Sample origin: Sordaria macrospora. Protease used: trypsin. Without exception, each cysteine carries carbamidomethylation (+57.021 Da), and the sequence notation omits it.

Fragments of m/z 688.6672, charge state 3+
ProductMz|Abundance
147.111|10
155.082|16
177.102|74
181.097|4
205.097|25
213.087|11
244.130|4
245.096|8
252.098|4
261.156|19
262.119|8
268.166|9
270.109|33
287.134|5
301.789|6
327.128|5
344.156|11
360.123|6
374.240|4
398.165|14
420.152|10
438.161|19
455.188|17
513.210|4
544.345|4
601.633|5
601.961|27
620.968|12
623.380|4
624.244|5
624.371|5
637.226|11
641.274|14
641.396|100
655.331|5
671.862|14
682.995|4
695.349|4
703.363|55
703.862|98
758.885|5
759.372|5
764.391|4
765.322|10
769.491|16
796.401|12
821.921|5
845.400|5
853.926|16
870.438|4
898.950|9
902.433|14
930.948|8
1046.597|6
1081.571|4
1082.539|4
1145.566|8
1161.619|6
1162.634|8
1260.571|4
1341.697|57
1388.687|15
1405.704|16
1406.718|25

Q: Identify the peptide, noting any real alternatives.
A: GFGPDGQPM(+15.99)DNYKPGLLNK, secure, 99%

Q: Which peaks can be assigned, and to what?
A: 147.111 y1, 155.082 int. GP, 177.102 a2, 205.097 b2, 213.087 int. PD, 244.130 y2-NH3, 245.096 int. PM(+15.99), 261.156 y2, 262.119 b3, 268.166 int. PGL, 270.109 int. GPD, 327.128 int. GPDG, 360.123 int. PM(+15.99)D, 374.240 y3, 398.165 int. PDGQ, 513.210 b6-H2O, 544.345 y5, 601.633 y16^3, 624.371 y6-NH3, 637.226 int. PM(+15.99)DNY, 641.274 b7-H2O, 641.396 y6, 682.995 parent-NH3^3, 703.363 y12^2, 758.885 y13-NH3^2, 765.322 int. PM(+15.99)DNYK, 769.491 y7, 902.433 b17^2, 1046.597 y9, 1161.619 y10, 1388.687 y12-NH3, 1405.704 y12, 1406.718 y12 isotope